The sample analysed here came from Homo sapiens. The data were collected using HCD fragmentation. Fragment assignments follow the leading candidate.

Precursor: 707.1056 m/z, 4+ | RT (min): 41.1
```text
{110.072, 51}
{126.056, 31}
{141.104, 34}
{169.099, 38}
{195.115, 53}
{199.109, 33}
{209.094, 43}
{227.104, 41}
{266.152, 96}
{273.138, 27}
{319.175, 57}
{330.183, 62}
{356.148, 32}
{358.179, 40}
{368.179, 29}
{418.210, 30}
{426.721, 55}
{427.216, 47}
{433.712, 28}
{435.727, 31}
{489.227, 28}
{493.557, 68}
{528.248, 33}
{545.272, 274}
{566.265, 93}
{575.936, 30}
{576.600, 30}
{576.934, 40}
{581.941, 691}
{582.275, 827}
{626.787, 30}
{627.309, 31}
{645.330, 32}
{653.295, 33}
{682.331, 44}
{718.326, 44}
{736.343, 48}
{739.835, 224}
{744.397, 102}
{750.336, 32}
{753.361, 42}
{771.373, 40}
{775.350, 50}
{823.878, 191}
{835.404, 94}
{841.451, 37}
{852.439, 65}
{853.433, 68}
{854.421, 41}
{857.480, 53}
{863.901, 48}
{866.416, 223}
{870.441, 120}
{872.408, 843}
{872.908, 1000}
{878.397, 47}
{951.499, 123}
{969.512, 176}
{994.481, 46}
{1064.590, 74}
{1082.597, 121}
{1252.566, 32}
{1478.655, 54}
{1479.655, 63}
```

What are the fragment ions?
y3 319.175, y5 545.272, y5(2+) 273.138, y6 682.331, y8 866.416, y8(2+) 433.712, y9 994.481, y11 1252.566, y11(2+) 626.787, y13 1478.655, y13(2+) 739.835, y13(3+) 493.557, y14(2+) 775.350, y15(2+) 823.878, y16(2+) 872.408, y16(3+) 581.941, b7 771.373, b8 870.441, b9 969.512, b10 1082.597, y5-NH3 528.248, y9-NH3(2+) 489.227, y16-NH3(2+) 863.901, b2-NH3 209.094, b5-NH3 566.265, b6-NH3 653.295, b7-H2O 753.361, b8-H2O 852.439, b9-H2O 951.499, b10-H2O 1064.590, int PA-CO 141.104, int PA 169.099, int PP 195.115, int PE-CO 199.109, int PE 227.104, int PPA 266.152, int PEE 356.148, int PPY 358.179, int PPYSTV 645.330, immonium H 110.072, y16(3+) M+1 582.275, y16(2+) M+1 872.908, y13 M+1 1479.655

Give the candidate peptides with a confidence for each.
QPPPYSTVVIPPAPEEEQPSHPEGSR (99%)

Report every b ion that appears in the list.
b7, b8, b9 and b10.